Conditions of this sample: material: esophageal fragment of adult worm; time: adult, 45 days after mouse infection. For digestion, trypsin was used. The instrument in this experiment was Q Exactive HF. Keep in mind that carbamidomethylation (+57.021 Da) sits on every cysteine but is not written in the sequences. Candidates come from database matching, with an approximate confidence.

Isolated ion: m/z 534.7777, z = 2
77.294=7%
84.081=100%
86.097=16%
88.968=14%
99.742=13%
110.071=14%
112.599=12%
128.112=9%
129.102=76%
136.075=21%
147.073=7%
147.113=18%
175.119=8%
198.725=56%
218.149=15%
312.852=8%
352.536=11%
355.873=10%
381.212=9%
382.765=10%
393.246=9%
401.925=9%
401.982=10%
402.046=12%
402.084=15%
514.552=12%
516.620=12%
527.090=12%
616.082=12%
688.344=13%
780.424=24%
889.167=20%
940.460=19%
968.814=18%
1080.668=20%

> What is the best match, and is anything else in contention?
KCSQLAYAK, 0.99

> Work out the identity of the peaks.
immonium K-NH3 84.081; y1-H2O+ 129.102; y7+ 780.424; immonium Y 136.075; y8+ 940.460; y1+ 147.113; immonium L/I 86.097; y2+ 218.149; b6+ 688.344; y3+ 381.212